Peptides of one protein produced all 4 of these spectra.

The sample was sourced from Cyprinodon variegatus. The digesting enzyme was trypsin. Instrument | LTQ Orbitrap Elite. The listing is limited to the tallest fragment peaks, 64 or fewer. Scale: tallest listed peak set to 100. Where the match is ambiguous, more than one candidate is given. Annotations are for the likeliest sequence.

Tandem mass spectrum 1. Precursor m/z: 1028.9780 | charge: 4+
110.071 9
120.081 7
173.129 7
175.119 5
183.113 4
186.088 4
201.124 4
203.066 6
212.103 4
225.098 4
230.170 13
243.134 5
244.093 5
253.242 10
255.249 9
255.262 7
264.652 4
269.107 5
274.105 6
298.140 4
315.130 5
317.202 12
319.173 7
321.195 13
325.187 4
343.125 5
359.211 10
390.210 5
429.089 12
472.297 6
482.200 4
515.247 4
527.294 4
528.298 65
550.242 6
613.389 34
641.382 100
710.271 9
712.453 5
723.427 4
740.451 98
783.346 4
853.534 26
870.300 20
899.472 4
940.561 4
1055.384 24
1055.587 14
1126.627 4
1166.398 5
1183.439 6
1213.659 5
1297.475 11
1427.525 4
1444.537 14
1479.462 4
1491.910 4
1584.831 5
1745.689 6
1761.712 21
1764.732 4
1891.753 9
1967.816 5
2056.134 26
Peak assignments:
175.119 → y1
319.173 → y3
390.210 → y4
550.242 → y5
710.271 → y6
870.300 → y7
1055.384 → y9
1183.439 → y10
1297.475 → y11
1444.537 → y12
1761.712 → y15
317.202 → b1
528.298 → b3
641.382 → b4
740.451 → b5
853.534 → b6
940.561 → b7
1055.587 → b8
1126.627 → b9
1213.659 → b10
1166.398 → y10-NH3
1427.525 → y12-NH3
723.427 → b5-NH3
613.389 → a4
712.453 → a5
173.129 → internal-LS-CO
183.113 → internal-LS-H2O
186.088 → internal-NA
201.124 → internal-LS
203.066 → internal-SD
212.103 → internal-PN
225.098 → internal-SH
243.134 → internal-LE
244.093 → internal-EN
269.107 → internal-HM
274.105 → internal-SDA
315.130 → internal-ENA
325.187 → internal-PNI
482.200 → internal-EQSH
110.071 → imm(H)
120.081 → imm(F)
230.170 → cleaved tag
Best match: [TMT6plex]-SPNIVLSDASLENAVEQSHMGLFFNQGQC[Carbamidomethyl]C[Carbamidomethyl]C[Carbamidomethyl]AGSR
How sure: 0.99

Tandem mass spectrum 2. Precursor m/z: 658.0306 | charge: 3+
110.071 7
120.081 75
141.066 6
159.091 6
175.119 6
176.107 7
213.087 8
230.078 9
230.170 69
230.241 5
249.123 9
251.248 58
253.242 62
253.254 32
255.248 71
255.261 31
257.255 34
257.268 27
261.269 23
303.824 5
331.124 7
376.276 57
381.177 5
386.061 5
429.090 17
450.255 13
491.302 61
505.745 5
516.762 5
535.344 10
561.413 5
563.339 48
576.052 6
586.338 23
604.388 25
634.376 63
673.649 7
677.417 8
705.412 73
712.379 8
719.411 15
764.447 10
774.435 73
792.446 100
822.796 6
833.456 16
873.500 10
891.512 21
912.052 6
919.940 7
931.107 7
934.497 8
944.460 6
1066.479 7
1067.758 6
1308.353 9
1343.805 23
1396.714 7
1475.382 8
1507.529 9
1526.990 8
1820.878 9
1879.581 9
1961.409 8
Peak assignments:
376.276 → y1
491.302 → y2
604.388 → y3
719.411 → y4
833.456 → y5
934.497 → y6
450.255 → b2
563.339 → b3
634.376 → b4
705.412 → b5
792.446 → b6
891.512 → b7
774.435 → b6-H2O
873.500 → b7-H2O
535.344 → a3
677.417 → a5
764.447 → a6
230.078 → internal-ND
249.123 → internal-FT
331.124 → internal-TND
120.081 → imm(F)
230.170 → cleaved tag
Best match: [TMT6plex]-YGLAASVFTNDIDK[TMT6plex]
How sure: 0.99

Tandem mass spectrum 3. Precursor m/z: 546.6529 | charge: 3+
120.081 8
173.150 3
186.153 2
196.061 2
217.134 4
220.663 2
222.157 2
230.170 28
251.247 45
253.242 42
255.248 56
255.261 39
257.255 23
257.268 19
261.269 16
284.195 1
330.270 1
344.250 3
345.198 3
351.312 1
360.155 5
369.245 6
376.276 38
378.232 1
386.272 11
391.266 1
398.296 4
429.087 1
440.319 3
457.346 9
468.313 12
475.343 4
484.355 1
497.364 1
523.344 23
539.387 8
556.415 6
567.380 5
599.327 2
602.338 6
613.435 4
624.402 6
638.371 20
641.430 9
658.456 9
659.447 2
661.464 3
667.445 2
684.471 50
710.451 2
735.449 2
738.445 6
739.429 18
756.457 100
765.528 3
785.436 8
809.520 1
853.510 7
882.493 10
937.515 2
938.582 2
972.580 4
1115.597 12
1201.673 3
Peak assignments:
376.276 → y1
523.344 → y2
638.371 → y3
785.436 → y4
882.493 → y5
386.272 → b1
641.430 → b4
756.457 → b5
853.510 → b6
1115.597 → b8
468.313 → b2-NH3
567.380 → b3-NH3
284.195 → b3-NH3^2
624.402 → b4-NH3
738.445 → b5-H2O
739.429 → b5-NH3
457.346 → a2
556.415 → a3
613.435 → a4
360.155 → internal-DPF
120.081 → imm(F)
230.170 → cleaved tag
Best match: [TMT6plex]-RVVGDPFDFK[TMT6plex]
How sure: 0.99

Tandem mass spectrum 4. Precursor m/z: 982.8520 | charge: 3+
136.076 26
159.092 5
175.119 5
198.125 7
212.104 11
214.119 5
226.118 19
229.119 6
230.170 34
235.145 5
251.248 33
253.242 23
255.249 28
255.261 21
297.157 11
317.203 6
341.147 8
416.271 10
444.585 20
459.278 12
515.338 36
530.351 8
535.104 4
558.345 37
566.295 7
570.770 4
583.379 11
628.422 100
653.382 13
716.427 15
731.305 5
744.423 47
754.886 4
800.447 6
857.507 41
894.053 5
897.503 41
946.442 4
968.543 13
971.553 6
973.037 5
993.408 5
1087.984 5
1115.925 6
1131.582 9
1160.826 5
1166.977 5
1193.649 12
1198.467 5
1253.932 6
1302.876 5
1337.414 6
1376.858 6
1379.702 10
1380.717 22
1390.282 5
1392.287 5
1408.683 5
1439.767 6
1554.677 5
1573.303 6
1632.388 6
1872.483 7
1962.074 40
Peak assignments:
653.382 → y4
800.447 → y5
897.503 → y6
968.543 → y7
1193.649 → y9
459.278 → b3
558.345 → b4
744.423 → b5
857.507 → b6
971.553 → b7
1131.582 → b8
1408.683 → b10
530.351 → a4
716.427 → a5
297.157 → internal-PQA
136.076 → imm(Y)
159.092 → imm(W)
230.170 → cleaved tag
Best match: [TMT6plex]-AGTVWINC[Carbamidomethyl]YNVFVPQAPFGGYK[TMT6plex]
How sure: 0.99

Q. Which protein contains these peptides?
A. aldehyde dehydrogenase (NAD(+)) (A0A3Q2D3U8).

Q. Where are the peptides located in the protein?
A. SPNIVLSDASLENAVEQSHMGLFFNQGQCCCAGSR (290-324), RVVGDPFDFK (346-355), YGLAASVFTNDIDK (442-455), AGTVWINCYNVFVPQAPFGGYK (465-486).

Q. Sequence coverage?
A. Coverage by residue: 81 of 517 (16%).